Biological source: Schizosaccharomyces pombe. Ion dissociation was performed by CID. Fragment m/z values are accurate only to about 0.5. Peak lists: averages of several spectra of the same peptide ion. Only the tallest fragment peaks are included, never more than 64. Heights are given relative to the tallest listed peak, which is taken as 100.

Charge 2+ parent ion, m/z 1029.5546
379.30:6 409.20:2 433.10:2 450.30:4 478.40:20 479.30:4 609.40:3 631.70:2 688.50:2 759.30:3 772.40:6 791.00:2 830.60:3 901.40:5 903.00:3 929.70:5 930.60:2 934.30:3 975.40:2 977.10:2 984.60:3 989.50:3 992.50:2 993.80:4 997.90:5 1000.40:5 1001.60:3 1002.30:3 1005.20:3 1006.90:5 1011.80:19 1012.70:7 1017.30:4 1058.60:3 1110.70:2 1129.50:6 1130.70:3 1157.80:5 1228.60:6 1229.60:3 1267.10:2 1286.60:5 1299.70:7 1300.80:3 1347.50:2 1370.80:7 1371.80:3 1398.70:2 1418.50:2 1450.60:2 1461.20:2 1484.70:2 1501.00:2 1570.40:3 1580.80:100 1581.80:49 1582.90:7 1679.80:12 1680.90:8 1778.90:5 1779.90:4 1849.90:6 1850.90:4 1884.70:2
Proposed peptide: AHAVVPIAAVEVEYSLFSR - high, 99%
Chemical formula: C95H148N24O27
Theoretical neutral mass: 2057.0946 Da
Organism: Schizosaccharomyces pombe
Stretches of unproven order: A1-H2, A3-V4, P6-I7, S15-L16, F17-R19
Explained peaks: 409.20: y3; 609.40: y5; 772.40: y6; 901.40: y7; 1000.40: y8; 1129.50: y9; 1228.60: y10; 1299.70: y11; 1370.80: y12; 1580.80: y14; 791.00: y14++; 1679.80: y15; 1849.90: y17; 379.30: b4; 478.40: b5; 759.30: b8; 830.60: b9; 929.70: b10; 1058.60: b11; 1157.80: b12; 1286.60: b13; 450.30: a5; 479.30: b5 13C; 930.60: b10 13C; 1001.60: y8 13C; 1130.70: y9 13C; 1229.60: y10 13C; 1300.80: y11 13C; 1371.80: y12 13C; 1581.80: y14 13C; 1680.90: y15 13C; 1850.90: y17 13C